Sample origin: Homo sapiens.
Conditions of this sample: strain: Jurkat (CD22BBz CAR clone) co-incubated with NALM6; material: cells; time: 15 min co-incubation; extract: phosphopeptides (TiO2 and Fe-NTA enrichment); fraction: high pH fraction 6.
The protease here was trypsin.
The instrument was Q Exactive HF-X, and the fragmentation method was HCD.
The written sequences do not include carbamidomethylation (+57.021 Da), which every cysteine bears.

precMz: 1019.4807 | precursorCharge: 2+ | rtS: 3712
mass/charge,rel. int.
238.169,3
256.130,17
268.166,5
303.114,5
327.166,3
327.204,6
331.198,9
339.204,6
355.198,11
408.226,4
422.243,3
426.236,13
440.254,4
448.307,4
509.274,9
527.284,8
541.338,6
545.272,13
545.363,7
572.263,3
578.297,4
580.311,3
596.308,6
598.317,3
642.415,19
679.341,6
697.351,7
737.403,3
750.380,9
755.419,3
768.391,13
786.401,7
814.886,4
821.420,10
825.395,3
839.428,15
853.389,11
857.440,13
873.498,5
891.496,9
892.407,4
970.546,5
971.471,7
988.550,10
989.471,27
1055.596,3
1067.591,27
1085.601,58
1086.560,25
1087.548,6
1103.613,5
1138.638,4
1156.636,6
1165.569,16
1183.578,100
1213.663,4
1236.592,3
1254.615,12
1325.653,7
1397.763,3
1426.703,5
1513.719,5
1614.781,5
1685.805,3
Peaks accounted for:
ion	m/z
y2+ +SK[Label:2H(4)]	238.169
y4+ +PL	448.307
y5+ +P	545.363
y6+ +P	642.415
y9++ +NM[Oxidation]N	509.274
y11+ +PV	1213.663
b3+ +MGN	303.114
Putative peptide: MGNLQNS[Phospho]PVNM[Oxidation]NPPPLSK[Label:2H(4)] 0.75; alternatively another sequence or form 0.25